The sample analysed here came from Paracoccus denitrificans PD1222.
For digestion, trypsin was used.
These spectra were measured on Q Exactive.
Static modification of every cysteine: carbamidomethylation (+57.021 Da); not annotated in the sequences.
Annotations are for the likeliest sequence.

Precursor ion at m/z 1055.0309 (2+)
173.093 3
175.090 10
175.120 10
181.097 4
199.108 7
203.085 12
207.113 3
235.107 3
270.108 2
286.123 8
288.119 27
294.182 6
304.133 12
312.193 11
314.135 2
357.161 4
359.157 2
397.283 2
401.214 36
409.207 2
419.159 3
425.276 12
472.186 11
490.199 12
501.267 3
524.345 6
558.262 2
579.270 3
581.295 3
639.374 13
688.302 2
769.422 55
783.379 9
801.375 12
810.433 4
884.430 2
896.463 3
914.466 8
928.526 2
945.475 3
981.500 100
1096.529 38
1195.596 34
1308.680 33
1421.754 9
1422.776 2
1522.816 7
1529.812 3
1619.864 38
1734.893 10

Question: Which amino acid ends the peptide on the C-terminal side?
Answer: It is arginine (R).

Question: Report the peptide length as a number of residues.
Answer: It has 20 residues.

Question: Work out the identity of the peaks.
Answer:
173.093,int TA
175.090,a2
175.120,y1
181.097,int PT-H2O
199.108,int PT
203.085,b2
270.108,int PDG
286.123,b3-H2O
288.119,int TAD
294.182,int PTL-H2O
304.133,b3
312.193,int PTL
314.135,int DPT
357.161,b4-H2O
401.214,y3
419.159,int MTAD
425.276,int PTLL
472.186,b5-H2O
490.199,b5
524.345,int PTLLV
581.295,int PDGPTL
639.374,int PTLLVD
688.302,b7
769.422,y7
801.375,b8
810.433,y15^2
896.463,b9-H2O
914.466,b9
945.475,y18-NH3^2
981.500,y9
1096.529,y10
1195.596,y11
1308.680,y12
1421.754,y13
1522.816,y14
1619.864,y15
1734.893,y16

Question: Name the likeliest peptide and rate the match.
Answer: AMTADPTLLVDPDGPTLPER 0.99

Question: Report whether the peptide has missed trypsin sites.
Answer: None present.